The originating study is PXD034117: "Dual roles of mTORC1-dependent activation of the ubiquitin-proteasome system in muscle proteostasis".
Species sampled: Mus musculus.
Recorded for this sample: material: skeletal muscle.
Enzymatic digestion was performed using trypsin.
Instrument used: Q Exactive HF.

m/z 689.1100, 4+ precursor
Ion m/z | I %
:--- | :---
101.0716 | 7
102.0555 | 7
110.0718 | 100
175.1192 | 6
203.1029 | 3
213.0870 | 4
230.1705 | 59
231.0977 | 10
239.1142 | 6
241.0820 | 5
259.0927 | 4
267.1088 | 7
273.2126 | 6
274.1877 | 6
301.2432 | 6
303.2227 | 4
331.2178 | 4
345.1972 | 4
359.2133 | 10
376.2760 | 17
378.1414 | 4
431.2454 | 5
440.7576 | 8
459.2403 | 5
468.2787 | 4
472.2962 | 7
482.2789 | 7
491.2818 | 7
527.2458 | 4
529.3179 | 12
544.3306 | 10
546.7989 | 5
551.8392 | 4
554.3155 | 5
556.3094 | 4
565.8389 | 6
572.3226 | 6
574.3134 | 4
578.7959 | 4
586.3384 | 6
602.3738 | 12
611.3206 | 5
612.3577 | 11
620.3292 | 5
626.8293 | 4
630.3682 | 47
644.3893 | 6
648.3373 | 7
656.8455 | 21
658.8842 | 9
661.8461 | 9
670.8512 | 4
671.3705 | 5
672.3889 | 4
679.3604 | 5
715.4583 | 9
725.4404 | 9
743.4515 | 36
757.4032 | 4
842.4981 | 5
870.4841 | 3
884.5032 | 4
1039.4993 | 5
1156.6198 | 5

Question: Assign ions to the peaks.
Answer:
527.2458 y4
884.5032 y5 +K[+229.1629]
1156.6198 y8 +GSQ
359.2133 b1 +[+229.1629]-E
472.2962 b2 +L
529.3179 b3 +G
630.3682 b4 +T
743.4515 b5 +L
440.7576 b6^2 +H
491.2818 b7^2 +T
620.3292 b9^2 +EE
670.8512 b10^2 +T
612.3577 b4-18
725.4404 b5-18
482.2789 b7-18^2
546.7989 b8-18^2
611.3206 b9-18^2
661.8461 b10-18^2
331.2178 a1
602.3738 a4
715.4583 a5
203.1029 TE-28 internal
213.0870 TE-18 internal
231.0977 TE internal
239.1142 HT internal
241.0820 EE-18 internal
259.0927 EE internal
267.1088 HE internal
101.0716 immonium Q
102.0555 immonium E
110.0718 immonium H
230.1705 intact tag

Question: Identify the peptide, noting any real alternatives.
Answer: [+229.1629]-ELGTLHTEETQEGSQK[+229.1629]HEEL
Posterior probability: 99%